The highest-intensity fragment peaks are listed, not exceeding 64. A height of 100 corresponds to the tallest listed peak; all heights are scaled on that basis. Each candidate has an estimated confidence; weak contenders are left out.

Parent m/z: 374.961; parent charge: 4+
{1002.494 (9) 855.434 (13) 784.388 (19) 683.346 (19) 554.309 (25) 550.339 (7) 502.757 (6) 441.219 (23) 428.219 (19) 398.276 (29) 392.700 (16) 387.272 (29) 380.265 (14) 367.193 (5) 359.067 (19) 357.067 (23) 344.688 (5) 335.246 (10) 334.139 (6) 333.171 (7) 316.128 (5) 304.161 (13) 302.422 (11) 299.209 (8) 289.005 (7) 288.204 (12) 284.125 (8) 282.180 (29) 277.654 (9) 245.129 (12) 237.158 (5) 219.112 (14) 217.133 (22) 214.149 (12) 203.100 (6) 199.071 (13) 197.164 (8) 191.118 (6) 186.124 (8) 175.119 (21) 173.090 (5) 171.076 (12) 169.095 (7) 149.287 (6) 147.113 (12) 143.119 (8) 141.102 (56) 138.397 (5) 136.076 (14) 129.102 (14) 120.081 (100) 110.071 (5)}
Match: K[Carbamidomethyl]LVPFATELHER, likely, 65%; [Carbamidomethyl]-KLVPFATELHER, unlikely, 25%
Protein match: Apolipoprotein A-IV (APOA4, P06727); Residues: 79-90; Protein's organism: Homo sapiens; Precursor neutral mass: 1495.815 Da
What each peak is for the first candidate:
{1002.494 (9)(y8) 855.434 (13)(y7) 784.388 (19)(y6) 683.346 (19)(y5) 554.309 (25)(y4) 550.339 (7)(none) 502.757 (6)(none) 441.219 (23)(y3) 428.219 (19)(y7²⁺) 398.276 (29)(b3) 392.700 (16)(y6²⁺) 387.272 (29)(none) 380.265 (14)(b3-H2O) 367.193 (5)(y9³⁺) 359.067 (19)(none) 357.067 (23)(none) 344.688 (5)(none) 335.246 (10)(none) 334.139 (6)(none) 333.171 (7)(y5-H2O²⁺) 316.128 (5)(none) 304.161 (13)(y2) 302.422 (11)(none) 299.209 (8)(b2) 289.005 (7)(none) 288.204 (12)(none) 284.125 (8)(none) 282.180 (29)(b2-NH3) 277.654 (9)(y4²⁺) 245.129 (12)(internal-PF) 237.158 (5)(none) 219.112 (14)(internal-FA) 217.133 (22)(internal-PF-CO) 214.149 (12)(none) 203.100 (6)(none) 199.071 (13)(none) 197.164 (8)(none) 191.118 (6)(internal-FA-CO) 186.124 (8)(none) 175.119 (21)(y1) 173.090 (5)(internal-AT) 171.076 (12)(none) 169.095 (7)(none) 149.287 (6)(none) 147.113 (12)(none) 143.119 (8)(none) 141.102 (56)(b2-H2O²⁺) 138.397 (5)(none) 136.076 (14)(none) 129.102 (14)(none) 120.081 (100)(immonium F) 110.071 (5)(immonium H)}

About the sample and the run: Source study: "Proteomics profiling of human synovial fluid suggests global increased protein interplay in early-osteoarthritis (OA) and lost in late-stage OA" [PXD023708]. Derived from Homo sapiens. Proteins were digested with trypsin. The instrument in this experiment was Q Exactive HF-X; ions were fragmented by HCD.